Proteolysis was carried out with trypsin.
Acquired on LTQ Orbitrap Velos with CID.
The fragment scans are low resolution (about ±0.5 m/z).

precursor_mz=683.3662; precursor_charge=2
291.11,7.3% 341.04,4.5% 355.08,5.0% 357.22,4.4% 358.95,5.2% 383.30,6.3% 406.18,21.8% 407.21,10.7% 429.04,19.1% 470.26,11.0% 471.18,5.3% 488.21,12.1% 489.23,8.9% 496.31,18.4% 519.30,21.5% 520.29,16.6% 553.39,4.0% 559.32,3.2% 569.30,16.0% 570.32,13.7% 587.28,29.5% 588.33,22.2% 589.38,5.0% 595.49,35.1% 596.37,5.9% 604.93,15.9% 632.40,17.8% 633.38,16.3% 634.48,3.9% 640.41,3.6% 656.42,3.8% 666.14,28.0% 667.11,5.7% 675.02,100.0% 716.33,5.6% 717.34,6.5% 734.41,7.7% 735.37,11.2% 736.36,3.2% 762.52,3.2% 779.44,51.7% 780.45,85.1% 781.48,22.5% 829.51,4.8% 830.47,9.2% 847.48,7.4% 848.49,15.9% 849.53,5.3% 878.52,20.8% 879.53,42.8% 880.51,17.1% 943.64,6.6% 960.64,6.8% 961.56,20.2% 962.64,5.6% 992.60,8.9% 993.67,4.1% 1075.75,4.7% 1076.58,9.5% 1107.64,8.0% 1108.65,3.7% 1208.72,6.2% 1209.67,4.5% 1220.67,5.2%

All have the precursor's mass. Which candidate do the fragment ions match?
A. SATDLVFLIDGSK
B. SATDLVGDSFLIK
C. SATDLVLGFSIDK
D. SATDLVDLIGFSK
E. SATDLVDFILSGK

Option A.

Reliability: 99%
Explained peaks:
m/z 291.11: y3
m/z 357.22: b4-H2O
m/z 406.18: y4
m/z 470.26: b5-H2O
m/z 488.21: b5
m/z 496.31: y9++
m/z 519.30: y5
m/z 559.32: a6
m/z 569.30: b6-H2O
m/z 587.28: b6
m/z 595.49: y11-H2O++
m/z 632.40: y6
m/z 716.33: b7-H2O
m/z 734.41: b7
m/z 779.44: y7
m/z 829.51: b8-H2O
m/z 847.48: b8
m/z 878.52: y8
m/z 960.64: b9